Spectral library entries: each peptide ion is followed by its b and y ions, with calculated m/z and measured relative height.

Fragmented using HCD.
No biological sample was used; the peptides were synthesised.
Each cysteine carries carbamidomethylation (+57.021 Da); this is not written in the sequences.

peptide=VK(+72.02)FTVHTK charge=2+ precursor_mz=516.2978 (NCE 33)
1. 147.113|9.1 (y1)
2. 248.160|14.3 (y2)
3. 300.192|43.8 (b2)
4. 385.219|32.2 (y3)
5. 447.260|4.0 (b3)
6. 466.764|21.9 (y7^2)
7. 484.288|14.5 (y4)
8. 585.336|30.0 (y5)
9. 732.404|100.0 (y6)
10. 932.520|33.9 (y7)

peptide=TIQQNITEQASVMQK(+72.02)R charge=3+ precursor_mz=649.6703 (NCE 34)
1. 175.119|49.5 (y1)
2. 215.139|18.1 (b2)
3. 317.671|4.7 (y4^2)
4. 343.198|4.9 (b3)
5. 375.235|8.5 (y2)
6. 471.256|6.1 (b4)
7. 503.294|26.7 (y3)
8. 585.299|5.7 (b5)
9. 634.334|67.0 (y4)
10. 698.383|9.2 (b6)
11. 733.403|30.9 (y5)
12. 820.435|100.0 (y6)
13. 891.472|33.0 (y7)
14. 928.473|5.7 (b8)
15. 1019.530|17.3 (y8)
16. 1056.532|6.4 (b9)
17. 1148.573|6.2 (y9)

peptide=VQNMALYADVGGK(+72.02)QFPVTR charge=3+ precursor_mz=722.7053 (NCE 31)
1. 175.119|38.1 (y1)
2. 228.134|33.8 (b2)
3. 236.648|12.7 (y4^2)
4. 276.167|23.1 (y2)
5. 342.177|31.2 (b3)
6. 375.235|9.8 (y3)
7. 472.288|100.0 (y4)
8. 473.218|9.2 (b4)
9. 474.269|13.5 (y7^2)
10. 531.291|5.6 (y9^2)
11. 544.255|16.5 (b5)
12. 580.825|5.7 (y10^2)
13. 619.356|64.3 (y5)
14. 638.338|4.2 (y11^2)
15. 657.339|33.4 (b6)
16. 747.415|51.6 (y6)
17. 755.388|4.2 (y13^2)
18. 774.380|3.3 (b14^2)
19. 820.402|10.6 (b7)
20. 847.449|6.1 (y15^2)
21. 891.439|10.2 (b8)
22. 947.531|11.6 (y7)
23. 996.498|1.5 (b18^2)
24. 1004.552|21.3 (y8)
25. 1006.466|7.1 (b9)
26. 1061.574|93.7 (y9)
27. 1105.535|9.0 (b10)
28. 1160.642|15.5 (y10)
29. 1219.578|0.6 (b12)
30. 1275.669|6.2 (y11)
31. 1346.706|4.3 (y12)
32. 1509.770|0.8 (y13)

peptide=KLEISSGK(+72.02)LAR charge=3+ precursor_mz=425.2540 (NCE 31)
1. 175.119|44.0 (y1)
2. 180.124|3.9 (y3^2)
3. 242.186|4.5 (b2)
4. 246.156|56.6 (y2)
5. 280.182|10.0 (y4^2)
6. 286.176|1.1 (b5^2)
7. 308.692|7.0 (y5^2)
8. 352.208|2.7 (y6^2)
9. 358.203|4.7 (b7^2)
10. 359.240|100.0 (y3)
11. 371.229|22.3 (b3)
12. 395.725|0.2 (y7^2)
13. 458.261|4.6 (b8^2)
14. 484.313|23.6 (b4)
15. 559.356|24.8 (y4)
16. 571.345|7.7 (b5)
17. 616.378|32.2 (y5)
18. 658.377|4.9 (b6)
19. 703.410|21.3 (y6)
20. 715.398|5.4 (b7)
21. 790.442|5.9 (y7)
22. 903.526|0.7 (y8)
23. 915.515|5.9 (b8)

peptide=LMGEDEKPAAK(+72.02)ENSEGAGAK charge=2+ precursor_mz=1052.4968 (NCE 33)
1. 147.113|17.6 (y1)
2. 218.150|7.2 (y2)
3. 245.132|17.6 (b2)
4. 275.171|20.2 (y3)
5. 302.153|6.1 (b3)
6. 346.208|10.1 (y4)
7. 403.230|30.8 (y5)
8. 431.196|4.3 (b4)
9. 546.223|10.6 (b5)
10. 619.305|14.5 (y7)
11. 651.320|7.6 (y13^2)
12. 675.265|8.9 (b6)
13. 733.348|18.3 (y8)
14. 779.889|6.9 (y15^2)
15. 803.360|9.7 (b7)
16. 862.390|15.2 (y9)
17. 900.413|4.2 (b8)
18. 930.435|6.9 (y18^2)
19. 971.450|6.0 (b9)
20. 1062.506|20.0 (y10)
21. 1133.543|14.2 (y11)
22. 1204.580|8.9 (y12)
23. 1301.633|100.0 (y13)
24. 1429.728|8.8 (y14)

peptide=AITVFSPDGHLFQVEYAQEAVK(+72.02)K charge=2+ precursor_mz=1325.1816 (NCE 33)
1. 147.113|6.7 (y1)
2. 185.128|25.7 (b2)
3. 286.176|42.9 (b3)
4. 347.229|100.0 (y2)
5. 385.245|11.1 (b4)
6. 446.297|26.6 (y3)
7. 517.334|22.2 (y4)
8. 532.313|5.7 (b5)
9. 619.345|4.7 (b6)
10. 646.377|13.8 (y5)
11. 774.436|10.6 (y6)
12. 821.417|5.6 (b15^2)
13. 845.473|11.4 (y7)
14. 1008.536|14.6 (y8)
15. 1016.013|9.7 (y17^2)
16. 1025.505|17.1 (b10)
17. 1059.529|3.7 (y18^2)
18. 1133.063|2.5 (y19^2)
19. 1137.579|15.4 (y9)
20. 1138.589|21.3 (b11)
21. 1236.647|9.2 (y10)
22. 1285.658|13.0 (b12)
23. 1364.706|6.3 (y11)
24. 1413.716|11.9 (b13)
25. 1511.774|11.4 (y12)
26. 1512.785|19.1 (b14)
27. 1624.858|8.9 (y13)
28. 1641.827|10.5 (b15)
29. 1804.891|5.3 (b16)
30. 1818.938|5.4 (y15)
31. 1875.928|4.0 (b17)
32. 1933.965|5.3 (y16)

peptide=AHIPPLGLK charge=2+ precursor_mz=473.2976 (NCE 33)
1. 147.113|10.3 (y1)
2. 209.103|100.0 (b2)
3. 260.197|1.9 (y2)
4. 317.218|5.2 (y3)
5. 322.187|26.2 (b3)
6. 430.302|1.9 (y4)
7. 437.779|1.9 (y8^2)
8. 527.355|15.2 (y5)
9. 624.408|95.3 (y6)
10. 686.398|3.1 (b7)
11. 737.492|17.5 (y7)

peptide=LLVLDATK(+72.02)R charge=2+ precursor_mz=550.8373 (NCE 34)
1. 175.119|38.7 (y1)
2. 227.175|86.9 (b2)
3. 326.244|16.4 (b3)
4. 375.235|4.6 (y2)
5. 476.283|12.4 (y3)
6. 547.320|44.0 (y4)
7. 662.347|75.7 (y5)
8. 775.431|91.1 (y6)
9. 874.499|100.0 (y7)
10. 987.583|13.6 (y8)

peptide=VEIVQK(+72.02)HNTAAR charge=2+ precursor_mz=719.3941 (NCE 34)
1. 175.119|18.7 (y1)
2. 229.118|100.0 (b2)
3. 342.202|50.6 (b3)
4. 418.241|15.6 (y4)
5. 435.233|8.6 (y7^2)
6. 441.271|9.0 (b4)
7. 499.262|9.9 (y8^2)
8. 532.284|19.2 (y5)
9. 548.797|17.2 (y9^2)
10. 605.339|21.8 (y10^2)
11. 669.343|66.8 (y6)
12. 869.459|50.4 (y7)
13. 997.517|56.2 (y8)
14. 1096.586|39.0 (y9)
15. 1209.670|15.6 (y10)

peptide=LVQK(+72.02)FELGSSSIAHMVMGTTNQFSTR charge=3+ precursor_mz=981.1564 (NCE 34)
1. 175.119|47.3 (y1)
2. 213.160|26.7 (b2)
3. 341.218|33.5 (b3)
4. 363.199|7.8 (y3)
5. 510.267|10.3 (y4)
6. 541.334|19.1 (b4)
7. 638.326|11.7 (y5)
8. 752.369|11.5 (y6)
9. 755.350|11.7 (y13^2)
10. 817.445|8.5 (b6)
11. 853.416|12.3 (y7)
12. 954.464|20.9 (y8)
13. 977.959|9.2 (y18^2)
14. 1006.470|37.3 (y19^2)
15. 1011.485|78.3 (y9)
16. 1063.012|28.5 (y20^2)
17. 1127.533|14.3 (y21^2)
18. 1142.526|100.0 (y10)
19. 1201.067|32.3 (y22^2)
20. 1241.594|86.4 (y11)
21. 1301.125|22.2 (y23^2)
22. 1372.635|68.2 (y12)
23. 1509.694|49.0 (y13)
24. 1580.731|48.7 (y14)
25. 1693.815|8.9 (y15)

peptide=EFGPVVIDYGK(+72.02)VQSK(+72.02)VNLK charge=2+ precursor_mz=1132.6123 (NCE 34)
1. 147.113|54.0 (y1)
2. 374.240|92.7 (y3)
3. 473.308|68.4 (y4)
4. 629.329|42.1 (b6)
5. 673.424|42.4 (y5)
6. 760.456|90.2 (y6)
7. 888.515|52.8 (y7)
8. 987.583|65.5 (y8)
9. 1244.721|69.9 (y10)
10. 1407.784|58.0 (y11)
11. 1522.811|100.0 (y12)
12. 1635.895|56.7 (y13)

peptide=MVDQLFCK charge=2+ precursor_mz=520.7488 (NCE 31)
1. 147.113|21.2 (y1)
2. 231.116|29.7 (b2)
3. 307.143|49.3 (y2)
4. 346.143|8.5 (b3)
5. 405.694|0.3 (y6^2)
6. 454.212|44.8 (y3)
7. 474.202|4.1 (b4)
8. 567.296|16.0 (y4)
9. 587.286|2.2 (b5)
10. 695.354|14.1 (y5)
11. 810.381|100.0 (y6)
12. 909.450|27.9 (y7)

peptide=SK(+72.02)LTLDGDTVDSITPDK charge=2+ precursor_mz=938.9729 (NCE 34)
1. 147.113|34.0 (y1)
2. 288.155|100.0 (b2)
3. 359.193|60.3 (y3)
4. 401.239|37.1 (b3)
5. 460.240|42.3 (y4)
6. 502.287|12.7 (b4)
7. 660.356|12.0 (y6)
8. 775.383|17.4 (y7)
9. 975.499|14.7 (y9)
10. 1003.494|20.3 (b9)
11. 1090.526|49.1 (y10)
12. 1147.548|24.2 (y11)
13. 1262.575|14.9 (y12)
14. 1375.659|12.4 (y13)
15. 1476.706|35.5 (y14)
16. 1589.791|15.0 (y15)